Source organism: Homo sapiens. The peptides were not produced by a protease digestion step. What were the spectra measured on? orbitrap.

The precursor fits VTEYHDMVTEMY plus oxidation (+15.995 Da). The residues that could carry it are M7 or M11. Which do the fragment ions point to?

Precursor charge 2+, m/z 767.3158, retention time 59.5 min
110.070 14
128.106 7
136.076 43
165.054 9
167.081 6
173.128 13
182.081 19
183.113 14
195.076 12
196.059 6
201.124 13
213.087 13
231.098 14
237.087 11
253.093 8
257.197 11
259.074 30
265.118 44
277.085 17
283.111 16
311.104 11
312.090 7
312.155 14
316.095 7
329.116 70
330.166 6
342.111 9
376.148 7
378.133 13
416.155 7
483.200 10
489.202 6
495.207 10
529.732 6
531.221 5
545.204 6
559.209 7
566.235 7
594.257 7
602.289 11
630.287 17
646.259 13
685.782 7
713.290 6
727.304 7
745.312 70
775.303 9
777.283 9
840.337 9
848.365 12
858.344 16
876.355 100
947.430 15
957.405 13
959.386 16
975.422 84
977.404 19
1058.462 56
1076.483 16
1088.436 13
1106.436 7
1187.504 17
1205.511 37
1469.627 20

Take y2 at 329.116, b7 at 876.355 and b8 at 975.422: this evidence fits M11 and not M7. VTEYHDMVTEM(ox)Y, with M11 as the site.

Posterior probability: 99%
Fragment ions:
876.355 b7
975.422 b8
745.312 b6
329.116 y2
1058.462 b9-H2O
265.118 y2-CH4SO
136.076 imm(Y)
1205.511 b10
259.074 int. EM(ox)-H2O
977.404 y8-CH4SO
182.081 y1
1187.504 b10-H2O
630.287 b5
277.085 int. EM(ox)
858.344 b7-H2O
947.430 a8
231.098 int. TE
110.070 imm(H)
312.155 b3-H2O
183.113 b2-H2O
173.128 a2
201.124 b2
213.087 int. TE-H2O
378.133 int. TEM(ox)
957.405 b8-H2O
848.365 a7
602.289 a5
311.104 y2-H2O
495.207 y4-CH4SO
483.200 int. HDMV
253.093 int. HD
559.209 y4
594.257 b10-H2O++
416.155 int. YHD
727.304 b6-H2O
330.166 b3
529.732 b9-H2O++
531.221 int. TEYH